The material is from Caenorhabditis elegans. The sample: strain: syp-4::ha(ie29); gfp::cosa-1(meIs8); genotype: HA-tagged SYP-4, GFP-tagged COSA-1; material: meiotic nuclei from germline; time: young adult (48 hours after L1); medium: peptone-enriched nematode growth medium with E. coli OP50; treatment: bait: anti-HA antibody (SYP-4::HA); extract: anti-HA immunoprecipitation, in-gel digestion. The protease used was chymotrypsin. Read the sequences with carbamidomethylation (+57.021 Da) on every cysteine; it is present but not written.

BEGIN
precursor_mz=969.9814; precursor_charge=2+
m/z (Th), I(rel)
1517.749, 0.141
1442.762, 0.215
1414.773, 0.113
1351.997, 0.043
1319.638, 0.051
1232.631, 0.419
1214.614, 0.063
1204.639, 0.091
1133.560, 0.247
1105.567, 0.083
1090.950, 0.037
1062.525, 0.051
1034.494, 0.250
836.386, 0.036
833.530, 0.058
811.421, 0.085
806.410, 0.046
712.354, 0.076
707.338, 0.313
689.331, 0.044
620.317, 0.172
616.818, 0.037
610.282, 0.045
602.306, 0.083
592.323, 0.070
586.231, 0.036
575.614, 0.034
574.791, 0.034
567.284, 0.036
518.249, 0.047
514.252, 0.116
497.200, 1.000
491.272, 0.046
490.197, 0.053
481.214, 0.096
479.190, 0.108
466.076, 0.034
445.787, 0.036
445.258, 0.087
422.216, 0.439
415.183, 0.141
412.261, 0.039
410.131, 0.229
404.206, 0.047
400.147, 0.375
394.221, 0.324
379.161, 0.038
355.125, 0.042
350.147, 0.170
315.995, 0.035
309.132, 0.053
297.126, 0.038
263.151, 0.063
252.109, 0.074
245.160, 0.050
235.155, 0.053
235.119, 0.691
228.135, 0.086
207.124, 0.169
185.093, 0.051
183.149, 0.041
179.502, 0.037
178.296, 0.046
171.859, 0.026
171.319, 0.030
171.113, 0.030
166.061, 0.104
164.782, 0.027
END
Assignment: GIGGHPTPSTEVVPLPHDE
ID confidence: 99%
Alternative assignments: nothing close
Modifications: none
Calculated mass: 1937.9483 Da
Precursor mass error: -0.0 ppm
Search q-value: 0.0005
Species: Caenorhabditis elegans
Ions assigned: 171.113 b2 | 185.093 int. PS | 207.124 int. HP-28 | 228.135 b3 | 235.119 int. HP | 252.109 int. GGH | 350.147 int. PHD | 394.221 a5 | 400.147 y3 | 404.206 b5-18 | 415.183 int. PSTE | 422.216 b5 | 445.258 int. PLPH | 479.190 y4-18 | 497.200 y4 | 514.252 int. PSTEV | 567.284 b12(2+) | 592.323 a7 | 602.306 b7-18 | 610.282 y5 | 616.818 b13(2+) | 620.317 b7 | 689.331 y6-18 | 707.338 y6 | 806.410 y7 | 1034.494 b11 | 1105.567 a12 | 1133.560 b12 | 1204.639 a13 | 1214.614 b13-18 | 1232.631 b13 | 1414.773 a15 | 1442.762 b15 | 1517.749 y14